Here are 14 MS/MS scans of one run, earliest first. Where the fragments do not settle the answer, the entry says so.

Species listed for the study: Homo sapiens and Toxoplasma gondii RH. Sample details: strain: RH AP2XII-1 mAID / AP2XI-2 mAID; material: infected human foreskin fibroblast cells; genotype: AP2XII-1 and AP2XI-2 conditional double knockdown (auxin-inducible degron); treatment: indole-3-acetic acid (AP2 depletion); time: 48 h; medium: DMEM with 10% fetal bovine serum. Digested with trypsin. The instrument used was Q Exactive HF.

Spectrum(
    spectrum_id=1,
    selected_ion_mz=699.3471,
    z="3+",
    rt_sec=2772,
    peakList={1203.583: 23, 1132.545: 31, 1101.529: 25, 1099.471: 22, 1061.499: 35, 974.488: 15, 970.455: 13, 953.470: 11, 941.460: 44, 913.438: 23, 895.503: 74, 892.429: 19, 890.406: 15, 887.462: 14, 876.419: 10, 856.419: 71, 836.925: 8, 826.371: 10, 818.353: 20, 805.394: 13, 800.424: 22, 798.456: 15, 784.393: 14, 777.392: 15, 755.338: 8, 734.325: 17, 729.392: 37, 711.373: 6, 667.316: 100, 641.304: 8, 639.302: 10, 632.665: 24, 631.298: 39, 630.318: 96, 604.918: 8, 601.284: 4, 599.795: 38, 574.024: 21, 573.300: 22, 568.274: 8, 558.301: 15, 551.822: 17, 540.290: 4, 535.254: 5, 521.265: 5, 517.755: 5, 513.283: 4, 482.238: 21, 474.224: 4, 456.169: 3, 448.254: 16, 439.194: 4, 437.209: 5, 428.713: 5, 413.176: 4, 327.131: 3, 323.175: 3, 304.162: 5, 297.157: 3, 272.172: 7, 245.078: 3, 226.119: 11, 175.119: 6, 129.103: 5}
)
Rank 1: RDSPPNPQAASSSAVGPGGGSAK as its M+1 isotope [good]
Protein: Uncharacterized protein (BN1205_046600, B9PUI7)
Peaks accounted for: y1-H2O = 129.103; int. PQA = 297.157; b4-NH3 = 439.194; b9²⁺ = 482.238; b10²⁺ = 517.755; b5-H2O = 535.254; y7 = 573.300; y8 = 630.318; b13-H2O²⁺ = 639.302; b6 = 667.316; y9-H2O = 711.373; y9 = 729.392; y10 = 800.424; y11 = 887.462; b8 = 892.429; y12 = 974.488; y14 = 1132.545; y15 = 1203.583

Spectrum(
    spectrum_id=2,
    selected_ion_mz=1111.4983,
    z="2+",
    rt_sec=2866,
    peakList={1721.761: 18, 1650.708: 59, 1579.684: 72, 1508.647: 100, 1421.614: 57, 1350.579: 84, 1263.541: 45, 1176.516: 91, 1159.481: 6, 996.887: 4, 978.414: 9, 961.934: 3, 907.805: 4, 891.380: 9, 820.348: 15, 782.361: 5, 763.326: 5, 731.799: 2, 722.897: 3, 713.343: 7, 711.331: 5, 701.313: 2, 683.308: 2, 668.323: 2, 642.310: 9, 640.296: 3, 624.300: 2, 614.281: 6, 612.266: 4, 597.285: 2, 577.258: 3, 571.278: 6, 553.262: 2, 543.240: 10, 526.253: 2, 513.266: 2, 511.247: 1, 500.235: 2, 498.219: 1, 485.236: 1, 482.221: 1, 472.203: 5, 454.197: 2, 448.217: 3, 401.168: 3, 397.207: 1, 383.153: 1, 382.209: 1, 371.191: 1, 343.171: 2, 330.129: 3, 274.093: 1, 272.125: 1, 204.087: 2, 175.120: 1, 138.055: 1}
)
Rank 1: VAAEEAAASASSPTSAGGEETGDR as its M+1 isotope [firm]
Protein: Eukaryotic translation initiation factor 2D,related (BN1205_009290, B9QHY8)
Peaks accounted for: y1 = 175.120; int. AAE = 272.125; int. AEE = 330.129; b4 = 371.191; int. AAEE = 401.168; y4 = 448.217; b5-H2O = 482.221; b5 = 500.235; b6-H2O = 553.262; b6 = 571.278; y5 = 577.258; b7-H2O = 624.300; b7 = 642.310; b8 = 713.343; y7 = 763.326; b9-H2O = 782.361; y8 = 820.348; y9 = 891.380; y10 = 978.414; y12-NH3 = 1159.481; y12 = 1176.516; y13 = 1263.541; y14 = 1350.579; y15 = 1421.614; y16 = 1508.647; y17 = 1579.684; y18 = 1650.708; y19 = 1721.761

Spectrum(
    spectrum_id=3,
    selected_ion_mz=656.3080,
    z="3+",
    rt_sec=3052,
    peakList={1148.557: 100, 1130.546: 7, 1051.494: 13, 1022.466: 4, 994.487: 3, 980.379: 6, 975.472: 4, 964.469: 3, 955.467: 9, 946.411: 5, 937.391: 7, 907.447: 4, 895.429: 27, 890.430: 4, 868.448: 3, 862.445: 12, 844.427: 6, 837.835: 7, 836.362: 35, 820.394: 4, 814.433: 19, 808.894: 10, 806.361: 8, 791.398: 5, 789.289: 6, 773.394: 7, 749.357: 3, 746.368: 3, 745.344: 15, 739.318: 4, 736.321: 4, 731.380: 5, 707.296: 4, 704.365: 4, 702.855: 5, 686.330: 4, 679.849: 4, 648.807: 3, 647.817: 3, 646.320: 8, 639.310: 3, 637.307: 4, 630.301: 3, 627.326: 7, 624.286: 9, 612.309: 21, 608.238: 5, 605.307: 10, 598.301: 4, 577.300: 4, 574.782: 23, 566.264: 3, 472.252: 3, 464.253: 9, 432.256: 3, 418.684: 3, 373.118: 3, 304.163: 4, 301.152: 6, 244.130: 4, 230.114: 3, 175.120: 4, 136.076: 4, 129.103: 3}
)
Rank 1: YASDGNPLPGSSSSVDKER as its M+1 isotope [tentative] / YASDGN[Deamidated]PLPGSSSSVDKER [tentative]
Protein: Uncharacterized protein (BN1205_011250, V4Z2Z1)
Peaks accounted for, taking the likeliest candidate: imm(Y) = 136.076; y1 = 175.120; y2 = 304.163; y3 = 432.256; y11-NH3²⁺ = 566.264; y11²⁺ = 574.782; b6 = 608.238; y13²⁺ = 679.849; y8-NH3 = 890.430; y8 = 907.447; y9 = 994.487; y10 = 1051.494; y11-H2O = 1130.546; y11 = 1148.557

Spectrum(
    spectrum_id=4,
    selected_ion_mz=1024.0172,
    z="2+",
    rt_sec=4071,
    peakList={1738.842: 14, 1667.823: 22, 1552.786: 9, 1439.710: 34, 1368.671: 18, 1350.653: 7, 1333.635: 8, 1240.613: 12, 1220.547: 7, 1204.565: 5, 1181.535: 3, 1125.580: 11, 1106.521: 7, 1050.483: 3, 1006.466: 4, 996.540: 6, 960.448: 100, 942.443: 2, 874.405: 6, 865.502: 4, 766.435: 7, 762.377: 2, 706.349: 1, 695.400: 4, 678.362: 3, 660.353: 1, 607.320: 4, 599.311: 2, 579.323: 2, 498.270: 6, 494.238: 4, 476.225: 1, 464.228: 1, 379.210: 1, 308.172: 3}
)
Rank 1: LGHADLAQDEMVAGGGHIVR as its M+1 isotope [firm]
Protein: T-complex protein 1 subunit delta (BN1205_020320, B6KDJ0)
Peaks accounted for: b3 = 308.172; b4 = 379.210; b5-H2O = 476.225; b5 = 494.238; a6 = 579.323; b6 = 607.320; b7-H2O = 660.353; b7 = 678.362; y7 = 695.400; y8 = 766.435; y9 = 865.502; y10 = 996.540; b10 = 1050.483; y11 = 1125.580; b11 = 1181.535; y12 = 1240.613; b13-H2O = 1333.635; y13-H2O = 1350.653; y13 = 1368.671; y14 = 1439.710; y15 = 1552.786; y16 = 1667.823; y17 = 1738.842

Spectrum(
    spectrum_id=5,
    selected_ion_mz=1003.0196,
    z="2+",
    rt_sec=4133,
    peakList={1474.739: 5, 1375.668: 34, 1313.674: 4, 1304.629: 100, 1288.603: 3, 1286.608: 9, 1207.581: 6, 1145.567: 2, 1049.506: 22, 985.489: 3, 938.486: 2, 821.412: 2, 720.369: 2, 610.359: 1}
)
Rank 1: LLASGSVAPGTPMTGATSSAAR as its M+2 isotope [good]
Protein: Myb family DNA-binding domain-containing protein (BN1205_036560, V4ZFW2)
Peaks accounted for: b7-H2O = 610.359; y8 = 720.369; y9 = 821.412; y11 = 1049.506; y13 = 1207.581; y14-H2O = 1286.608; y14 = 1304.629; y15 = 1375.668; y16 = 1474.739

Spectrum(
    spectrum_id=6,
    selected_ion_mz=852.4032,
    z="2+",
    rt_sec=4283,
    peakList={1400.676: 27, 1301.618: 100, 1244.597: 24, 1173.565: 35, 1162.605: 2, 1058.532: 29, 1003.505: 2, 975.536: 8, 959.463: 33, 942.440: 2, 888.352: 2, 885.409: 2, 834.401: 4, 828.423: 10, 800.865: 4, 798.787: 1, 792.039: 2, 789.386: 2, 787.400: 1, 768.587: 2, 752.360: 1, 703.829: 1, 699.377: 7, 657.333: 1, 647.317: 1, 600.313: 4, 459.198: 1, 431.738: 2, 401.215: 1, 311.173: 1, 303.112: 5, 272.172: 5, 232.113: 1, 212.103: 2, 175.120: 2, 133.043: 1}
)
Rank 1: AAC[Carbamidomethyl]VGADVMEVQAEPR as its M+1 isotope [firm]
Protein: Bifunctional protein FolC subfamily protein (BN1205_018620, B9Q6A0)
Peaks accounted for: imm(C(cam)) = 133.043; y1 = 175.120; y2 = 272.172; b3 = 303.112; y3 = 401.215; b5 = 459.198; y5 = 600.313; y6 = 699.377; y7 = 828.423; y8-NH3 = 942.440; y8 = 959.463; y9 = 1058.532; y10 = 1173.565; y11 = 1244.597; y12 = 1301.618; y13 = 1400.676

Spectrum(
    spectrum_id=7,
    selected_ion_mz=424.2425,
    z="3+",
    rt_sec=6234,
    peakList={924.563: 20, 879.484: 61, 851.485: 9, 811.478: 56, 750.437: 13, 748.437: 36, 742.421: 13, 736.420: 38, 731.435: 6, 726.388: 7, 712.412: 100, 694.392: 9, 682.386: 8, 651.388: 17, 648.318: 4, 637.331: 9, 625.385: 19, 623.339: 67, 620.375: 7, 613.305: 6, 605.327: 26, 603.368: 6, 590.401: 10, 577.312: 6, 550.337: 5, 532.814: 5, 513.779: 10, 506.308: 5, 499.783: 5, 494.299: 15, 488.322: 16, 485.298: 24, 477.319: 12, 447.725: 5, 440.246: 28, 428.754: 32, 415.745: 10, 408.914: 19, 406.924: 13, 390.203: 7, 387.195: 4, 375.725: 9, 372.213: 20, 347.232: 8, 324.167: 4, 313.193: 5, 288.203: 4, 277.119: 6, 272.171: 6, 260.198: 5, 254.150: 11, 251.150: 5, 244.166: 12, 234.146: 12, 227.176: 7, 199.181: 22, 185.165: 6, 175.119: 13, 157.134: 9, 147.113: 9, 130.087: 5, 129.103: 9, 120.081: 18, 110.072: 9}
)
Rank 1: HVRPLFEFPK as its M+1 isotope [good]
Protein: Pep3/Vps18/deep orange family protein (BN1205_083490, B9QE32)
Peaks accounted for: imm(H) = 110.072; imm(F) = 120.081; y1-H2O = 129.103; y1-NH3 = 130.087; y1 = 147.113; y2 = 244.166; b6²⁺ = 375.725; b7²⁺ = 440.246; b8²⁺ = 513.779; b5 = 603.368; b6 = 750.437; a7 = 851.485; b7 = 879.484

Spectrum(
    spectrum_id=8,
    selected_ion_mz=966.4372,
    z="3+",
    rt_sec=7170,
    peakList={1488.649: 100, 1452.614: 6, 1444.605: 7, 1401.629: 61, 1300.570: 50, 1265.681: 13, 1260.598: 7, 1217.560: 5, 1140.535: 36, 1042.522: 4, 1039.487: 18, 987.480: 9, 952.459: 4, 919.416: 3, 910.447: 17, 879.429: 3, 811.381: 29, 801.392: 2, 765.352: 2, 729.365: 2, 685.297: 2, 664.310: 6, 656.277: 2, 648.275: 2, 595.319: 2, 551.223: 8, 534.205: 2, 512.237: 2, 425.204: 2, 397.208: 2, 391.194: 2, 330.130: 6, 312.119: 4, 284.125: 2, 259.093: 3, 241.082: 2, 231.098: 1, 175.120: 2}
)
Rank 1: no reliable match

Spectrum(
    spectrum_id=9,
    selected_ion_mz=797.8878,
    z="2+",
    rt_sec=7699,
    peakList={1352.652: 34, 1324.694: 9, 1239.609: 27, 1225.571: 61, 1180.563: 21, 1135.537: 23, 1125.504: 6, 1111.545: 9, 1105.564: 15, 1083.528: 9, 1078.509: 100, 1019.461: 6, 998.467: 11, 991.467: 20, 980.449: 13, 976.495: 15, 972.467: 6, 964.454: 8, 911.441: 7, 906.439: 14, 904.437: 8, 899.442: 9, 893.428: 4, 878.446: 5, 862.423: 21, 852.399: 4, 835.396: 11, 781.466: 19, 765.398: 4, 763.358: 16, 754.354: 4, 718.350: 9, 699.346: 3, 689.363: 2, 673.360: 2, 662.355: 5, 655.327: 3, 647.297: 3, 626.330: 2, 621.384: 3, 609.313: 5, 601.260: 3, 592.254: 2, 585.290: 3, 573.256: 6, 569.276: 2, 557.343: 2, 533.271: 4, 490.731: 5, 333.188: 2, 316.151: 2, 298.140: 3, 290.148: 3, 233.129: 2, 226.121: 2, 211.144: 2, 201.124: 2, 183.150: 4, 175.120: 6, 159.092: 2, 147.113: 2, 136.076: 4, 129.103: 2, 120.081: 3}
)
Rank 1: ASPLFSEVTEAETGR as its M+1 isotope [good]
Protein: E3 ubiquitin-protein ligase listerin (BN1205_081430, B9QEV3)
Peaks accounted for: imm(F) = 120.081; y1 = 175.120; int. SEV-H2O = 298.140; int. SEV = 316.151; y3 = 333.188; y5 = 533.271; y13²⁺ = 718.350; y7 = 763.358; y8 = 862.423; y9 = 991.467; y10 = 1078.509; y11 = 1225.571

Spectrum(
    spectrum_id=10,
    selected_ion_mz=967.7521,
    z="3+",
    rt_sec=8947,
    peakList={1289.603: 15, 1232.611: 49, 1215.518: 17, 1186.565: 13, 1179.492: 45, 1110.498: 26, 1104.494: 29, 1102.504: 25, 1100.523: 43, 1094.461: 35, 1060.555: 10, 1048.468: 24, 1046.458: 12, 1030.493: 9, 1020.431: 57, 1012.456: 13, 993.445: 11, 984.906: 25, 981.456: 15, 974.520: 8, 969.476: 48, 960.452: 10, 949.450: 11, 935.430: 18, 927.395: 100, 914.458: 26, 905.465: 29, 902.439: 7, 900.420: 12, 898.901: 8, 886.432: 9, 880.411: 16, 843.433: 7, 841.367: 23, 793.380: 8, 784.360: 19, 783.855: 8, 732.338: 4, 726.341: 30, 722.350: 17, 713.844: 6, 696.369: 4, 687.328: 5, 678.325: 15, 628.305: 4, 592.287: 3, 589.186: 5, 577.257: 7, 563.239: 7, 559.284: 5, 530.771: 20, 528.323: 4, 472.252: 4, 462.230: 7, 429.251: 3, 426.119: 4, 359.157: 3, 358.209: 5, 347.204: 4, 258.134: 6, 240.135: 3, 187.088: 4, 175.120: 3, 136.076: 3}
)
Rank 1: LSGVDAGNFADGDDDFEDVRLDDDATR as its M+1 isotope [fair] / LSGVDAGN[Deamidated]FADGDDDFEDVRLDDDATR [speculative]
Protein: Rhodanese domain-containing protein (BN1205_025190, A0A0F7UX16)
Peaks accounted for, taking the likeliest candidate: y1 = 175.120; b3-H2O = 240.135; y3 = 347.204; int. SGVD = 359.157; y4 = 462.230; y9²⁺ = 530.771; y5 = 577.257; y12²⁺ = 726.341; y13²⁺ = 783.855; y13²⁺+i = 784.360; y14²⁺ = 841.367; y16²⁺ = 927.395; y17²⁺ = 984.906; y18²⁺ = 1020.431; b12 = 1104.494; y21²⁺ = 1179.492

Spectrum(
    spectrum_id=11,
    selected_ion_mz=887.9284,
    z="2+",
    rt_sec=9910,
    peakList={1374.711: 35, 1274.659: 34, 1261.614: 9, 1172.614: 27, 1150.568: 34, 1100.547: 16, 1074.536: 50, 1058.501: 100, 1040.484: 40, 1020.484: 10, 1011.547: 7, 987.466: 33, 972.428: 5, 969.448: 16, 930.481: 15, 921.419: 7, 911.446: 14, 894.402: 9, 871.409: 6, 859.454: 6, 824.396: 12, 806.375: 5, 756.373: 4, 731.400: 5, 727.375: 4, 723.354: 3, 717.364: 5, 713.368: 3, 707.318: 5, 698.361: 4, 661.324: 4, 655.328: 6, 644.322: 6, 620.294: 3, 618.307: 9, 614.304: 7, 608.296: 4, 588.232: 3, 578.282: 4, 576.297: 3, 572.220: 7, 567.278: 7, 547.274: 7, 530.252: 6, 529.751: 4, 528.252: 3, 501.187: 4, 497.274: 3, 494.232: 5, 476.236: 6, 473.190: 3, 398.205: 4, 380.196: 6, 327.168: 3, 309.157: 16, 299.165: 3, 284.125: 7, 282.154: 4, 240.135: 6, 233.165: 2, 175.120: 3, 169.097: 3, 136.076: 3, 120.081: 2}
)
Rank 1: FLGQGSAYYAPAASAVAM [tentative]
Peaks accounted for: imm(F) = 120.081; imm(Y) = 136.076; a2 = 233.165; int. APA = 240.135; int. PAAS = 327.168; int. PAASA = 398.205; int. PAASAV = 497.274; b7 = 661.324; y8 = 717.364; b8-H2O = 806.375; b8 = 824.396; b9-H2O = 969.448; b9 = 987.466; b10-H2O = 1040.484; b10 = 1058.501

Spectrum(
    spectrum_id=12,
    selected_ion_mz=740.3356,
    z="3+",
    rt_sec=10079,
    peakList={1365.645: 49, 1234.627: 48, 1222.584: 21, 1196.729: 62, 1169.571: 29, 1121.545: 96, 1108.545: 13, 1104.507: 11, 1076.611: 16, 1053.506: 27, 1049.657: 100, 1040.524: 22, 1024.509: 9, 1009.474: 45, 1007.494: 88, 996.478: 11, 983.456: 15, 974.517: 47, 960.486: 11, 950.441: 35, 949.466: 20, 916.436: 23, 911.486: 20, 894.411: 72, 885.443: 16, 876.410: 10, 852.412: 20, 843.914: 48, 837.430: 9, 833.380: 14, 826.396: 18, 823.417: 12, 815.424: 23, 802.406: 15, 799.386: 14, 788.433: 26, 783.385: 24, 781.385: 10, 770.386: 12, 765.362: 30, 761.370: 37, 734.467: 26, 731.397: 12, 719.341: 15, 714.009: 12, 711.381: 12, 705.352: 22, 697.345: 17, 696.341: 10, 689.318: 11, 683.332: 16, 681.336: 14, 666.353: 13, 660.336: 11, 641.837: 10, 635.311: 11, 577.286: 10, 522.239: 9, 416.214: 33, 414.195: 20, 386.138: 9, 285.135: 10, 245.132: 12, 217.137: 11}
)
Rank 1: C[Pyro-carbamidomethyl]LEM[Oxidation]FQELEEKKEDYTK [tentative]
Peaks accounted for: b3 = 386.138; y10²⁺ = 641.837; y11-H2O²⁺ = 697.345; y12-H2O²⁺ = 761.370; y12²⁺ = 770.386; y6 = 783.385; y13²⁺ = 843.914; y7 = 911.486; y8 = 1040.524; y9 = 1169.571

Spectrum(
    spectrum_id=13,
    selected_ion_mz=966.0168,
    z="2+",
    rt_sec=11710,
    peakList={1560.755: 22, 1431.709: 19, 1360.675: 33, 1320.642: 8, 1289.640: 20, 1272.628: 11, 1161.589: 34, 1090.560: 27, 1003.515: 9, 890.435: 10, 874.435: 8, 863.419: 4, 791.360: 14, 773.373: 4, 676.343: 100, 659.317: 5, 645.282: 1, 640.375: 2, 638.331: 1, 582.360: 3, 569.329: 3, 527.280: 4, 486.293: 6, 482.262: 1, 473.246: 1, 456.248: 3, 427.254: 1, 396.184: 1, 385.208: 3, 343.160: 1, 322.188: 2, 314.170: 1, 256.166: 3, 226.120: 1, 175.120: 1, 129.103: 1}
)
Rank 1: AALIEAAQASLVDPQEFR as its M+2 isotope [firm]
Peaks accounted for: y1 = 175.120; int. PQ = 226.120; b3 = 256.166; int. IEA = 314.170; y2 = 322.188; int. IEAA = 385.208; int. ALIE = 427.254; b6 = 569.329; b7 = 640.375; y5-NH3 = 659.317; y5 = 676.343; y6-H2O = 773.373; y6 = 791.360; y7 = 890.435; y8 = 1003.515; y9 = 1090.560; y10 = 1161.589; y11-NH3 = 1272.628; y11 = 1289.640; y12 = 1360.675; y13 = 1431.709; y14 = 1560.755

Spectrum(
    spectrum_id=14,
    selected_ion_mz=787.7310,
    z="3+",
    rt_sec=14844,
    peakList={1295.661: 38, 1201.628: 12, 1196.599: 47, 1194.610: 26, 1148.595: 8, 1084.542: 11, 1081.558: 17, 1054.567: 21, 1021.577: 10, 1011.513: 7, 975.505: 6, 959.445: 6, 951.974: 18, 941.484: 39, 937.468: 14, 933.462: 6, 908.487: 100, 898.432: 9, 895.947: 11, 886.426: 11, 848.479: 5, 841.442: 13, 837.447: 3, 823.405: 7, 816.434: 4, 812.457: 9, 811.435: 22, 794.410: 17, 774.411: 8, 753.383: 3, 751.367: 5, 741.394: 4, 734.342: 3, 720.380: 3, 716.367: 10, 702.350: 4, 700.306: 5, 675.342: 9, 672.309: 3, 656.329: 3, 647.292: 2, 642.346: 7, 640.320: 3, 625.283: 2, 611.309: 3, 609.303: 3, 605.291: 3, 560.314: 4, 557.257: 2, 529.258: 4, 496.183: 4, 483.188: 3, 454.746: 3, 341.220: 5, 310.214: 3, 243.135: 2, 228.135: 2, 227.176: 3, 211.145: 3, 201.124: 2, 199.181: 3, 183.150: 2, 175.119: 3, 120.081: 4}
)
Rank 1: TPHGEGDKPFSWLPSLTSTFR as its M+1 isotope [fair]
Peaks accounted for: imm(F) = 120.081; y1 = 175.119; y8²⁺ = 454.746; y5 = 611.309; y7-NH3 = 794.410; y7 = 811.435; y8 = 908.487; y17-H2O²⁺ = 975.505; y9 = 1021.577; b20-H2O²⁺ = 1084.542